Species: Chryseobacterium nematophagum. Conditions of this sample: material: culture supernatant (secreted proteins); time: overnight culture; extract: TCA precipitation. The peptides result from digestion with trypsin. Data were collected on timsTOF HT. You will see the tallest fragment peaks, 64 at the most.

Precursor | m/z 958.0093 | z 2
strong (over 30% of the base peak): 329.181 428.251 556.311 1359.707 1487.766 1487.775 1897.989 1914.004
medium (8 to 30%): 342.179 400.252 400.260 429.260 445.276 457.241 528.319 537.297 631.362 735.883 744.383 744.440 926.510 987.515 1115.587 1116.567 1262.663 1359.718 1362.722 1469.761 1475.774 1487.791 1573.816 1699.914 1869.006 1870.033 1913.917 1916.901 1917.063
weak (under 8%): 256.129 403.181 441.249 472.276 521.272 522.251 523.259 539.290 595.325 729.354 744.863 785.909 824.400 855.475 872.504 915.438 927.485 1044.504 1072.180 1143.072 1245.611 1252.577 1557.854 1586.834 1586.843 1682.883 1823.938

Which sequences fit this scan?
  TNLVQPFQDQIWNAIK, 0.99

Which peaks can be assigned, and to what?
329.18 b3, 428.25 b4, 445.28 y4, 528.32 a5, 539.29 b5-17, 556.31 b5, 631.36 y5, 729.35 int PFQDQI, 735.88 y12-17^2, 744.38 y12^2, 744.44 y6, 855.48 y7-17, 872.50 y7, 987.52 y8, 1115.59 y9, 1245.61 y10-17, 1262.66 y10, 1359.71 y11, 1469.76 y12-18, 1487.77 y12, 1586.83 y13, 1682.88 y14-17, 1699.91 y14

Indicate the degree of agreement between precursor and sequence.
m/z calculated: 958.0072. Resulting error: +2.1 ppm.